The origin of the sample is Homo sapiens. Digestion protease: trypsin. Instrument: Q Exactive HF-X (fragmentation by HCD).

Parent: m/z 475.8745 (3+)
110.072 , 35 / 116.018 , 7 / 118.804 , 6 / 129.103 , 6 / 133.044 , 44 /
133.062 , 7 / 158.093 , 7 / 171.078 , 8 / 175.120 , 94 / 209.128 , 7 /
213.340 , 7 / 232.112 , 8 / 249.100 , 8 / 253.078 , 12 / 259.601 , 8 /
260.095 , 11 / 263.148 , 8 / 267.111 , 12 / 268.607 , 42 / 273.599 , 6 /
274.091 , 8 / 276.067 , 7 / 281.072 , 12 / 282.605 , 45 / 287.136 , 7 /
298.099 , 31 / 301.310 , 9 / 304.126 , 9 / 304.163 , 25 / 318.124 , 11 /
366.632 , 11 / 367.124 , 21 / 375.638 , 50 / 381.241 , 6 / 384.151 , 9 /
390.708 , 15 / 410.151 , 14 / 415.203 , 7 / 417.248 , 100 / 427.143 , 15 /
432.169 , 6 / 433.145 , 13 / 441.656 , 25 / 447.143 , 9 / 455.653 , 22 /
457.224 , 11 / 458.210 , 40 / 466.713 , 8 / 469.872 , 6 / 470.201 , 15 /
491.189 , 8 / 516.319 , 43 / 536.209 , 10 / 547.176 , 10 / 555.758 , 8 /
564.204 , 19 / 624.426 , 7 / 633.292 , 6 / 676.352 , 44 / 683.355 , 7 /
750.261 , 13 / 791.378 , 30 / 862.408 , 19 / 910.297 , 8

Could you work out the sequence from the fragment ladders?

The uncharged mass of the precursor at m/z 475.8745 (3+) is 1424.602 Da.

y ladder from the C-terminus, baseline water + proton = 19.018:
y1 175.120: +156.102 = R
y2 304.163: +129.043 = E
y3 417.248: +113.085 = L/I
y4 516.319: +99.071 = V
y5 676.352: +160.033 = C(+57.02)
y6 791.378: +115.026 = D
y7 862.408: +71.030 = A
Spacing between the final y ion and MH+: 563.20 = a gap, left open

For the b series, read from the N-terminus and start from a proton (1.007):
b2 298.099: +297.092 = a gap that fits C(+57.02) + H (order open)
b3 427.143: +129.044 = E
b4 564.204: +137.061 = H
b6 750.261: +186.057 = a gap that fits A + D, or E + G (order open)
b7 910.297: +160.036 = C(+57.02)

These singly charged ions give only part of the sequence: <gap 297.092>EHADC[+57.0215]VLER. L is written for L/I.

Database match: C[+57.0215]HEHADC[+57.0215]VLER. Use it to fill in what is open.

C[+57.0215]H weighs 297.090, for the gap of 297.092.
Calculated mass 1424.593 Da; observed 1424.602 Da.

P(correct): 0.99
Marked peaks: 417.248: y3, 175.120: y1, 375.638: b6^2+, 282.605: b4^2+, 133.044: a1, 676.352: y5, 516.319: y4, 110.072: imm. H, 298.099: b2, 791.378: y6, 304.163: y2, 455.653: b7^2+, 564.204: b4, 862.408: y7, 470.201: p-NH3^3+, 427.143: b3, 750.261: b6, 267.111: internal HE, 318.124: b5^2+, 366.632: b6-H2O^2+, 536.209: a4, 249.100: internal HE-H2O, 555.758: y9-H2O^2+, 910.297: b7, 209.128: y3^2+, 158.093: y1-NH3, 276.067: internal DC[+57.0215], 287.136: y2-NH3, 273.599: b4-H2O^2+, 633.292: y10^2+, 469.872: p-H2O^3+